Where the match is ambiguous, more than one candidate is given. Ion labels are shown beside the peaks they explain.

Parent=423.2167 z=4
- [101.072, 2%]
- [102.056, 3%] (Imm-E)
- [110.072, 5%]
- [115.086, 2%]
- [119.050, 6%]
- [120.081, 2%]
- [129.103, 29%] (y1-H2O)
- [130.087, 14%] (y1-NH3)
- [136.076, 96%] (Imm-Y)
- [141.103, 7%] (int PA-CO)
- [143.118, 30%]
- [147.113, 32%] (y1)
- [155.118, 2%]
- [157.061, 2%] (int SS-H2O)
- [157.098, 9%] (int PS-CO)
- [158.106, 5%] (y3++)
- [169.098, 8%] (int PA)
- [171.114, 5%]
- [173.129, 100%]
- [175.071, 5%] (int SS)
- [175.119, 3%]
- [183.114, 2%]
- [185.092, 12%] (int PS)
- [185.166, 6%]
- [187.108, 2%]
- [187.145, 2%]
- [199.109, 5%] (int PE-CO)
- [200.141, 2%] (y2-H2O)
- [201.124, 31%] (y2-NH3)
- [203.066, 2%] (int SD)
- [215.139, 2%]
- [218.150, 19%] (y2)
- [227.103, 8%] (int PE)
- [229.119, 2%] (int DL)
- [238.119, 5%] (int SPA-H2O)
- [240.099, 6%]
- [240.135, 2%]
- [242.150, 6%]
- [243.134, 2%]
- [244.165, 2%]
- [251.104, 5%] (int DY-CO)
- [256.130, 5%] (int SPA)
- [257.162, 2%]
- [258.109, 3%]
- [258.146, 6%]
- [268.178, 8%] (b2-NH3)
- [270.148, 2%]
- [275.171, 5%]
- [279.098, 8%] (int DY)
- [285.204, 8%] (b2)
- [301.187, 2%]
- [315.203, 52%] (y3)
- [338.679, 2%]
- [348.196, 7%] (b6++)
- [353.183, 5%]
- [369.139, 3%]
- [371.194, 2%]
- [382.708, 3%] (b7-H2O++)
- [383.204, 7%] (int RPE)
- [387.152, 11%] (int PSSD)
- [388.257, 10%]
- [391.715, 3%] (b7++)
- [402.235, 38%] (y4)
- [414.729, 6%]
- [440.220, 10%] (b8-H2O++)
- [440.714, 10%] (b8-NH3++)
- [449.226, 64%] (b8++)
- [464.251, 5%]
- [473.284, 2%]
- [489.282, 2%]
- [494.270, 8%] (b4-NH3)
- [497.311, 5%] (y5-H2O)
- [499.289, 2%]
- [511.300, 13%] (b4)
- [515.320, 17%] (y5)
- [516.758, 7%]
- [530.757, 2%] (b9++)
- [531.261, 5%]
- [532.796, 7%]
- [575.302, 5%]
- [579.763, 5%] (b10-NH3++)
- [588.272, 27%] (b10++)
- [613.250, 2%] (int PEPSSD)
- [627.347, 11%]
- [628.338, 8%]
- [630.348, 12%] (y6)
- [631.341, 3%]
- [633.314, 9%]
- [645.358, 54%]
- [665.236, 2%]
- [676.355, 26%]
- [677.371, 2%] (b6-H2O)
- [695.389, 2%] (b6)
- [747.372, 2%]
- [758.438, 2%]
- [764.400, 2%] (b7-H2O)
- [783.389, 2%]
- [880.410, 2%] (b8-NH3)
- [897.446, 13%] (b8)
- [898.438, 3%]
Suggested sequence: KRPEPSSDYDLSPAK
How sure: 99%
Elemental formula: C73H116N20O26
Monoisotopic mass: 1688.8370 Da
Mass error: +0.4 ppm
Protein: BCL-6 corepressor (BCOR, Q6W2J9)
Taxon: Homo sapiens
Observed mass: 1688.838 Da
Residues the ladder does not order: K1-R2, P3-E4, P5-S6

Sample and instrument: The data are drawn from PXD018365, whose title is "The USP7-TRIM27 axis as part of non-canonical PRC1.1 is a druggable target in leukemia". Organism(s): Homo sapiens. Sample conditions: strain: K562; genotype: expressing GFP-RING1B; treatment: vehicle (DMSO); extract: GFP-Trap pull-down. The peptides result from digestion with trypsin. Fragment spectra were generated by HCD and measured on Q Exactive.